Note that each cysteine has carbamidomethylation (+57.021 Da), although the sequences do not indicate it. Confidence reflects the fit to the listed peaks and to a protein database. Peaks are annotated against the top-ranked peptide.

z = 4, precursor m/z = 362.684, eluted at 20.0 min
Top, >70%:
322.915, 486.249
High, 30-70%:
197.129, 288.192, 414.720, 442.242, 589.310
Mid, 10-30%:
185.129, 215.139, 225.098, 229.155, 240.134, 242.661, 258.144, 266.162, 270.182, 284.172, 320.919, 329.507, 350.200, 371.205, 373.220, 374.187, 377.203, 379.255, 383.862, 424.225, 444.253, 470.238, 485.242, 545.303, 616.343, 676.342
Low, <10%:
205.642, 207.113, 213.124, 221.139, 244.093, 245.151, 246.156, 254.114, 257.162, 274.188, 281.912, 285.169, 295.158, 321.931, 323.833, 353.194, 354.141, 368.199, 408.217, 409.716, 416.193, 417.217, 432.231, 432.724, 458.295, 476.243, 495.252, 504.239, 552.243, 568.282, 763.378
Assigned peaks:
- 185.129: b2
- 213.124: b4-NH3²⁺
- 266.162: y2-H2O
- 284.172: y2
- 295.158: y5²⁺
- 353.194: y3-H2O
- 371.205: y3
- 442.242: y4
- 589.310: y5
- 676.342: y6
- 763.378: y7
Candidates, best first:
1. ALEKNESSFASHK 0.99
Modified residues: none
Theoretical neutral mass: 1446.7103 Da
Share of listed intensity explained: 19%
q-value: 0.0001
Protein: Regulator of microtubule dynamics protein 1 (RMDN1, Q96DB5)
Observed mass: 1446.707 Da
Stretches of unproven order: A1-L2, E3-E6, H12-K13

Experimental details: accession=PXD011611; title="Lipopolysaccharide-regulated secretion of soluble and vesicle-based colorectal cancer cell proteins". Source organism: Homo sapiens. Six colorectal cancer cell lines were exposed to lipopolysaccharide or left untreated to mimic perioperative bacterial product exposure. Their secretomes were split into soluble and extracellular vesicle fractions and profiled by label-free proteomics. Conditions of this sample: health: colorectal cancer. Digestion enzyme: trypsin. Recorded with HCD fragmentation (instrument: Q Exactive).